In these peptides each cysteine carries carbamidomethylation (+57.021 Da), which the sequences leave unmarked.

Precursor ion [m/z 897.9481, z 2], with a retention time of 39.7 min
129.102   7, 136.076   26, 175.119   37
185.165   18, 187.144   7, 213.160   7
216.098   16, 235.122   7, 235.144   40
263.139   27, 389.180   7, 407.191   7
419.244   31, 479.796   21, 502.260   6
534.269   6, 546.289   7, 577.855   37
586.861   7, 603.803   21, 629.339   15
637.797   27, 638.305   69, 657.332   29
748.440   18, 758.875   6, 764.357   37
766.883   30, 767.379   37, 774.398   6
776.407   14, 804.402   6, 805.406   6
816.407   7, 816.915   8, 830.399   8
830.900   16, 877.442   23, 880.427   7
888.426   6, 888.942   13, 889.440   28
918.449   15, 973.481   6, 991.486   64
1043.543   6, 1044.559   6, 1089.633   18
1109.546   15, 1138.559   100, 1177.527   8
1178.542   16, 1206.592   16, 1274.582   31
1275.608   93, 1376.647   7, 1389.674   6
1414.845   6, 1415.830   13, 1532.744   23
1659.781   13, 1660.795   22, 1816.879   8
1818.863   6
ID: YVGSLHFNITEDMLR [high]
Elemental formula: C80H123N21O24S | Monoisotopic mass: 1793.8771 Da | Precursor error: +2.6 ppm | Matched intensity: 65% | Observed mass: 1793.882 Da | Order not fixed by the main ion series: G3-S4, T10-E11, M13-L14
Ion assignments:
| m/z | ion |
|---|---|
| 136.076 | imm(Y) |
| 175.119 | y1 |
| 235.144 | a2 |
| 263.139 | b2 |
| 389.180 | b4-18 |
| 407.191 | b4 |
| 419.244 | y3 |
| 502.260 | b5-18 |
| 534.269 | y4 |
| 629.339 | a6 |
| 638.305 | y10^2+ |
| 657.332 | b6 |
| 764.357 | y6 |
| 766.883 | y13^2+ |
| 767.379 | y13^2+ iso1 |
| 776.407 | a7 |
| 804.402 | b7 |
| 805.406 | b7 iso1 |
| 816.407 | y14^2+ |
| 816.915 | y14^2+ iso1 |
| 877.442 | y7 |
| 888.942 | precursor-18^2+ |
| 889.440 | precursor-17^2+ |
| 918.449 | b8 |
| 973.481 | y8-18 |
| 991.486 | y8 |
| 1138.559 | y9 |
| 1275.608 | y10 |
| 1376.647 | b12 |
| 1532.744 | y13 |

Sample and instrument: Source species: Homo sapiens. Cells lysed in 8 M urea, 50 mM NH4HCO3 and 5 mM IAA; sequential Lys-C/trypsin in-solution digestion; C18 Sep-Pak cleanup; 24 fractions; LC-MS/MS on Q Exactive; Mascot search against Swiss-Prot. The sample: run type: fraction series; strain: Hep3B; material: cells; health: hepatocellular carcinoma; method: Q Exactive, data-dependent LC-MS/MS; fraction: fraction 12. Ion dissociation was performed by HCD.